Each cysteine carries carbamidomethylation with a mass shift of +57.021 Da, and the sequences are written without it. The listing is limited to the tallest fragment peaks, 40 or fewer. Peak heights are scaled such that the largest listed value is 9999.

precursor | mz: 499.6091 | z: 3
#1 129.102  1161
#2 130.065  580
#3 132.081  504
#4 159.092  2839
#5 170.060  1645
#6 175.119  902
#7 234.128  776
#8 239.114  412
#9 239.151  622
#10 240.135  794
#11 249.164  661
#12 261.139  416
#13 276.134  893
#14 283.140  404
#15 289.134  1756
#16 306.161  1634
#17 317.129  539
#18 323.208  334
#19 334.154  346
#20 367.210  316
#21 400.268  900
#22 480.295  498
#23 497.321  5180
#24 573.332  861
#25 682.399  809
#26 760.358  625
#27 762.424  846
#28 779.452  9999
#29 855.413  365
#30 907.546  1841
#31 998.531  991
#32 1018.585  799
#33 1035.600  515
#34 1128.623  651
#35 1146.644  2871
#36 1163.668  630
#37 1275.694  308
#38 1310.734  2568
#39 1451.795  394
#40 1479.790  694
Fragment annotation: 175.119 [y(1) +R]; 400.268 [y(3) +PK]; 497.321 [y(4) +P]; 249.164 [y(4)^2]; 682.399 [y(6) +GQ]; 779.452 [y(7) +P]; 907.546 [y(8) +K]; 1035.600 [y(9) +Q]; 1163.668 [y(10) +Q]; 1310.734 [y(11) +F]; 334.154 [b(2) +WF]; 480.295 [y(4)-17]; 762.424 [y(7)-17]; 1018.585 [y(9)-17]; 1146.644 [y(10)-17]; 855.413 [b(7)-17]; 306.161 [a(2)]; 276.134 [FQ internal]; 283.140 [PGQ internal]; 323.208 [PPK internal]; 159.092 [immonium W]
Best match: WFQQKPGQPPKR 0.99
Chemical formula: C70H105N21O16; Monoisotopic mass: 1495.8048 Da

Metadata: The study's record names Homo sapiens and Mus musculus. Sample details: material: spermatogonia cell line lysate; treatment: anti-WSB2 pull-down. Proteolysis was carried out with trypsin. Spectrometer: Orbitrap Fusion Lumos. Processing: isotope clusters collapsed and converted to charge 1; other peaks left as measured.